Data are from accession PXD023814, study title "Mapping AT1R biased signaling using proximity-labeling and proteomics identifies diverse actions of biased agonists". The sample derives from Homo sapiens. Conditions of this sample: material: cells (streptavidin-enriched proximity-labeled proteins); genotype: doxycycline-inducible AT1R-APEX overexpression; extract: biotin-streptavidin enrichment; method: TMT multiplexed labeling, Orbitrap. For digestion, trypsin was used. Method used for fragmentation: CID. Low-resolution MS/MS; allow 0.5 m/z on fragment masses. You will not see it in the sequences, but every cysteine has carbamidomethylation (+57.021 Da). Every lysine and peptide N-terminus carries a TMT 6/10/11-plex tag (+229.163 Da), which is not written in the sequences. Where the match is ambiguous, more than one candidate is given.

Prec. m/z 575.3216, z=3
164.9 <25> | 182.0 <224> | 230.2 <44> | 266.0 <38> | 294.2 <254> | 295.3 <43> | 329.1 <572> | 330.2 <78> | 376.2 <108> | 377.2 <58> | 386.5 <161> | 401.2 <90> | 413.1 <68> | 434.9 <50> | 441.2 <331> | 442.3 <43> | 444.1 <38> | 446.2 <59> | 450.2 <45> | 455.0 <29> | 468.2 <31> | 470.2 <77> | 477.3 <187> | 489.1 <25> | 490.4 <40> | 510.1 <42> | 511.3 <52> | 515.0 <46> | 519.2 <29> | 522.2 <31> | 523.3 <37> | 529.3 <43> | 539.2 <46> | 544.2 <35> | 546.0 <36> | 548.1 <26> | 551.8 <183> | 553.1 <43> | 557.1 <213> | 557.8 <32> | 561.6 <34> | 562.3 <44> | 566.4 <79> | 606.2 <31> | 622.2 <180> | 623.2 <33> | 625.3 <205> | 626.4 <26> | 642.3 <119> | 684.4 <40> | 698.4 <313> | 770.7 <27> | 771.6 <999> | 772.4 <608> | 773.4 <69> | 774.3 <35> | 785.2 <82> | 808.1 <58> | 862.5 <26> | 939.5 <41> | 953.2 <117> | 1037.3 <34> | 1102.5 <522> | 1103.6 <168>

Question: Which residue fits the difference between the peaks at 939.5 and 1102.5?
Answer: Taking the difference yields 163.0, in agreement with tyrosine (Y), residue mass 163.1.

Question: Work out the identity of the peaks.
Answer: {"182.0": "y(1) +Y", "329.1": "y(2) +F", "622.2": "y(5) +PPV", "785.2": "y(6) +Y", "953.2": "y(8) +PA", "529.3": "b(3) +IVS", "642.3": "b(4) +L", "434.9": "b(6)^2 +EP", "939.5": "b(7) +A", "470.2": "b(7)^2", "1102.5": "b(8) +Y", "551.8": "b(8)^2", "698.4": "b(11)^2 +PPV", "511.3": "b(3)-H2O", "625.3": "b(4)-NH3", "771.6": "b(5) or b(12)^2", "623.2": "y(5) iso1", "626.4": "b(4)-NH3 iso1", "1103.6": "b(8) iso1"}

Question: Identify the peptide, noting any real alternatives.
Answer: IVSLEPAYPPVFY (firm)